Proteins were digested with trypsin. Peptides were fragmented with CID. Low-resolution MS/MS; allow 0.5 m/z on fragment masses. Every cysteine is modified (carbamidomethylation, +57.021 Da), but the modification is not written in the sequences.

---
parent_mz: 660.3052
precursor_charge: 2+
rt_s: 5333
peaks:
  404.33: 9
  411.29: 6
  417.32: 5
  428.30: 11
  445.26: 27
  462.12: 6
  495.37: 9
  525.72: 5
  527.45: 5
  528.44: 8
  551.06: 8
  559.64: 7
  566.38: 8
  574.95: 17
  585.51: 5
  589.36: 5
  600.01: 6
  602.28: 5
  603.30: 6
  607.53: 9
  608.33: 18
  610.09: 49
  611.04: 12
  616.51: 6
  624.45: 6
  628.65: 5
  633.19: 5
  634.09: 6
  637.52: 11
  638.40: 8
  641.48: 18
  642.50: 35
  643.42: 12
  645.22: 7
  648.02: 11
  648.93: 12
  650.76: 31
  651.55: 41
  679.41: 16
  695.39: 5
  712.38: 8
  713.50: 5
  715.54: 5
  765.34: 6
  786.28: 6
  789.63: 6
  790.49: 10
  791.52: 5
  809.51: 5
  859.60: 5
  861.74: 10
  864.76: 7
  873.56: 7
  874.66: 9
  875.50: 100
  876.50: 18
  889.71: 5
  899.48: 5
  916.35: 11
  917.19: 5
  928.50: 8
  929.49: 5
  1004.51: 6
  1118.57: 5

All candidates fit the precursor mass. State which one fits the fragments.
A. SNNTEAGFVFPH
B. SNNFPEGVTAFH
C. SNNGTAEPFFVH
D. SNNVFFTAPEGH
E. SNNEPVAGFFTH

E. b and y ions that find a matching peak: 5 for A, 4 for B, 4 for C, 5 for D and 13 for E.

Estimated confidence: 0.99
Matched peaks:
y3	404.33
a4	417.32
b4-NH3	428.30
b4	445.26
y5	608.33
b6	641.48
precursor-H2O 2+	651.55
y6	679.41
b7-NH3	695.39
b7	712.38
b7 13C	713.50
y8	875.50
y8 13C	876.50
b9-NH3	899.48
b9	916.35
b9 13C	917.19
y9	1004.51
y10	1118.57